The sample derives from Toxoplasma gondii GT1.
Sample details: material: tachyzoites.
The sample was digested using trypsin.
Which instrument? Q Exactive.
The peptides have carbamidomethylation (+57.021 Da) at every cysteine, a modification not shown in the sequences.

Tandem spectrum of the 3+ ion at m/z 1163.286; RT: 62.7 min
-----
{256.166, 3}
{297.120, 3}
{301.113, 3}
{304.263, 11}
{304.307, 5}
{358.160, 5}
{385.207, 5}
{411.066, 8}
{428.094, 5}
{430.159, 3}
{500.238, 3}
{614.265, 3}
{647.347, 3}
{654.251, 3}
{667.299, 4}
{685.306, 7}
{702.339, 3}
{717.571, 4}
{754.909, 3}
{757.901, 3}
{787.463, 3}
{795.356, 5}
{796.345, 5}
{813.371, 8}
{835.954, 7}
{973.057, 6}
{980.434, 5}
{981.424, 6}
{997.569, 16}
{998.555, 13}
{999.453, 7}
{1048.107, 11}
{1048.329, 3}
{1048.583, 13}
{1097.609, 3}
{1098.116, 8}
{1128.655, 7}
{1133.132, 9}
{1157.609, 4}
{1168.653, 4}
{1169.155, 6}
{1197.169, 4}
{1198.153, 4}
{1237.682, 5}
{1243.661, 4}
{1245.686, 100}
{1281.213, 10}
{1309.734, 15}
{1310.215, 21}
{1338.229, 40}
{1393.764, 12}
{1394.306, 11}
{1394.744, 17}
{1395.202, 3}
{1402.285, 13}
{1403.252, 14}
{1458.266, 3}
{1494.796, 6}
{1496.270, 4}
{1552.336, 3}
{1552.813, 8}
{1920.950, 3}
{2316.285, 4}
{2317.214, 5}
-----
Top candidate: AALEDGQQGGAPGAAVTPLLGVRDDVLEALTVLDR
P(correct): 0.99
Modifications: none | Matched intensity: 62% | Bonds covered: 18 of 34 | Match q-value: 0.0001 | Species: Toxoplasma gondii | Residues whose order the peaks leave open: A1-L3, G6-Q7, P18-L20, G21-V22, R23-D25, V26-E28, A29-R35
Marked peaks: {"787.463": "y7", "1128.655": "y10", "757.901": "y13^2", "835.954": "y15^2", "997.569": "y18^2", "1048.107": "y19^2", "1097.609": "y20^2", "1133.132": "y21^2", "1168.653": "y22^2", "1197.169": "y23^2", "1245.686": "y24^2", "1281.213": "y25^2", "1309.734": "y26^2", "1338.229": "y27^2", "1402.285": "y28^2", "1494.796": "y30^2", "1552.336": "y31^2", "256.166": "b3", "385.207": "b4", "500.238": "b5", "685.306": "b7", "813.371": "b8", "1393.764": "y28-NH3^2", "667.299": "b7-H2O", "795.356": "b8-H2O", "796.345": "b8-NH3", "980.434": "b11-H2O", "981.424": "b11-NH3", "1157.609": "precursor-NH3^3", "301.113": "int(DGQ)", "358.160": "int(LED)", "1169.155": "y22^2+i"}